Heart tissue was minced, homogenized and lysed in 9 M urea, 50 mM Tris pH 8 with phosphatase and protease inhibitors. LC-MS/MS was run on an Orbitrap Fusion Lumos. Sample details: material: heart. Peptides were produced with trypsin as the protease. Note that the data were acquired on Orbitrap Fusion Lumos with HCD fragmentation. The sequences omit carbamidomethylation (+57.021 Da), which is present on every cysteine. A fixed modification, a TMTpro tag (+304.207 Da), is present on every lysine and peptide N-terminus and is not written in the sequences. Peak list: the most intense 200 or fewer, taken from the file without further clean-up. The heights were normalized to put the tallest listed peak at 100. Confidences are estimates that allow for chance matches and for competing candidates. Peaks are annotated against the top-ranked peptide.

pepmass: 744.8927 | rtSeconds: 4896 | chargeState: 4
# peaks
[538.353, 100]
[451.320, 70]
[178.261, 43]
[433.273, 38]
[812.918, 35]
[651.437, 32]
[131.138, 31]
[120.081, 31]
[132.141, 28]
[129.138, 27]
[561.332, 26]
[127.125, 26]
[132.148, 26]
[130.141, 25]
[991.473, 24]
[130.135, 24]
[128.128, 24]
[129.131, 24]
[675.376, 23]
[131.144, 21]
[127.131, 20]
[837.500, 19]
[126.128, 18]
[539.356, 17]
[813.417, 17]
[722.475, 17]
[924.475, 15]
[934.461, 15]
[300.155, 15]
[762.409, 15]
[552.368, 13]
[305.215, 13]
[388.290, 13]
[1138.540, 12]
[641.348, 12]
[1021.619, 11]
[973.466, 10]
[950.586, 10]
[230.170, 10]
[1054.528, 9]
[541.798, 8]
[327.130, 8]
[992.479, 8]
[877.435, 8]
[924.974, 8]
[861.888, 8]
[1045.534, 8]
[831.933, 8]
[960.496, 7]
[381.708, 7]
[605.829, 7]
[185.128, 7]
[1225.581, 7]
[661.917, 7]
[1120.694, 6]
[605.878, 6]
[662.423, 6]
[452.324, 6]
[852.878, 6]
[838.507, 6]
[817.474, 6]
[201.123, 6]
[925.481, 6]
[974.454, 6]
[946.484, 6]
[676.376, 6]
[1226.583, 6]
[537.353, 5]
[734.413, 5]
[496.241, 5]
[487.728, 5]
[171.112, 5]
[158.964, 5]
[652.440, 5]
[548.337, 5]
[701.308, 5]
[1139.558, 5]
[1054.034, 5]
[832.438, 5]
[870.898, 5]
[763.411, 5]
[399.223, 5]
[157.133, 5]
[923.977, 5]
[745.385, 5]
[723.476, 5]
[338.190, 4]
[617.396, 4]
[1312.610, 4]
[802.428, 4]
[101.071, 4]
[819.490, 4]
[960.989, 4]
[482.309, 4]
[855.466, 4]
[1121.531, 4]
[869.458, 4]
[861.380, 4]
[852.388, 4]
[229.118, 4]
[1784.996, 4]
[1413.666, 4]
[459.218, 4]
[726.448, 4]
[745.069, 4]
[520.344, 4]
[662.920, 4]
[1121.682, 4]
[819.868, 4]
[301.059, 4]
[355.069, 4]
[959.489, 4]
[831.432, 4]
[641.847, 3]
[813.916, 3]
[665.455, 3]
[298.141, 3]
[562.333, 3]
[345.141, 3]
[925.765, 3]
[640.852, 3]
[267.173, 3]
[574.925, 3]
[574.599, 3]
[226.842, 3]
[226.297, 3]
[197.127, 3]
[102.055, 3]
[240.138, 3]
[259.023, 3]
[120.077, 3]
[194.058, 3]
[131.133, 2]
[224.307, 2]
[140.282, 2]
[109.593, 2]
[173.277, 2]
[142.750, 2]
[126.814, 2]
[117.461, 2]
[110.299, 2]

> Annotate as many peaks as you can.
{"451.32": "y1 +K", "538.35": "y2 +S", "651.44": "y3 +L", "722.48": "y4 +A", "837.50": "y5 +D", "950.59": "y6 +L", "1021.62": "y7 +A", "1120.69": "y8 +V", "433.27": "b1 +Q", "561.33": "b2 +Q", "675.38": "b3 +N", "762.41": "b4 +S", "877.44": "b5 +N[Deamidated]", "934.46": "b6 +G", "991.47": "b7 +G", "1138.54": "b8 +F", "1225.58": "b9 +S", "1312.61": "b10 +S", "1413.67": "b11 +T", "520.34": "y2-H2O", "819.49": "y5-H2O", "973.47": "b7-H2O", "974.45": "b7-NH3", "734.41": "a4", "157.13": "int. AL-CO", "171.11": "int. VA", "185.13": "int. AL", "201.12": "int. TV", "229.12": "int. LD", "300.16": "int. ALD", "327.13": "int. TQD-H2O", "345.14": "int. TQD", "399.22": "int. VALD", "101.07": "imm. Q", "120.08": "imm. F", "305.22": "tag ion", "126.13": "reporter ion", "127.13": "reporter ion", "127.13": "reporter ion", "128.13": "reporter ion", "129.13": "reporter ion", "129.14": "reporter ion", "130.14": "reporter ion", "130.14": "reporter ion", "131.13": "reporter ion", "131.14": "reporter ion", "131.14": "reporter ion", "132.14": "reporter ion", "132.15": "reporter ion", "452.32": "y1 M+1", "539.36": "y2 M+1", "562.33": "b2 M+1", "652.44": "y3 M+1", "676.38": "b3 M+1", "723.48": "y4 M+1", "763.41": "b4 M+1", "838.51": "y5 M+1", "992.48": "b7 M+1", "1226.58": "b9 M+1"}

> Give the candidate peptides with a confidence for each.
QQNSN[Deamidated]GGFSSTQDTVVALDALSK, 0.99

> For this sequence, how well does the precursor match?
Calculation gives m/z 744.8906, hence an error of +2.8 ppm.

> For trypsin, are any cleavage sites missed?
Missed cleavages: none.

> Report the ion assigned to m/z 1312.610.
The ion at m/z 1312.610 is b10, corresponding to the first 10 residues (QQNSNGGFSS), charge 1+.